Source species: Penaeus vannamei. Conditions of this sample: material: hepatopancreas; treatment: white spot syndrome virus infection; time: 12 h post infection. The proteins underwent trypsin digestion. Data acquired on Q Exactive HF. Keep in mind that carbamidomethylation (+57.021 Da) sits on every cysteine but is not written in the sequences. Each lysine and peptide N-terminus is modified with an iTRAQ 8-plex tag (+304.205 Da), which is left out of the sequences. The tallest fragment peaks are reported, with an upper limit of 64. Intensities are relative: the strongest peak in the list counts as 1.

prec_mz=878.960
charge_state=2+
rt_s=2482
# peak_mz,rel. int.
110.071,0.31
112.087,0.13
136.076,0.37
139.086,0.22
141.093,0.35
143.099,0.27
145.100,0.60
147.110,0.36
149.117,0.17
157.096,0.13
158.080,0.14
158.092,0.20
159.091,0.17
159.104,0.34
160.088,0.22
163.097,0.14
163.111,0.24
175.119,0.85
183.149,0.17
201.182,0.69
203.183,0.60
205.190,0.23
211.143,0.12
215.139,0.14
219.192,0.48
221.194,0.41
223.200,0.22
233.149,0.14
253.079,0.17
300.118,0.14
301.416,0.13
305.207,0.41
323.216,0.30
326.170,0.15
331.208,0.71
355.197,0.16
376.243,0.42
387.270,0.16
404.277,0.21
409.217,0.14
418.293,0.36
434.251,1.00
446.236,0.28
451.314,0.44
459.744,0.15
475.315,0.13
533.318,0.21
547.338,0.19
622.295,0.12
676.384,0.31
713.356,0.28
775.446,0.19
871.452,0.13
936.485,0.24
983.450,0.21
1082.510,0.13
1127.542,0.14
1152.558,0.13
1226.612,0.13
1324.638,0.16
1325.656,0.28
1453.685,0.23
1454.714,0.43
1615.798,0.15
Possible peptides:
1) AVSDTSASETASITI (prob. 75%)
Precursor neutral mass: 1755.905 Da
Labelled peaks: 233.149 = y2+ +TI, 376.243 = b1+ +A, 475.315 = b2+ +V, 936.485 = b7+, 1152.558 = b9+ +SE, 1324.638 = b11+ +TA, 215.139 = y2-H2O+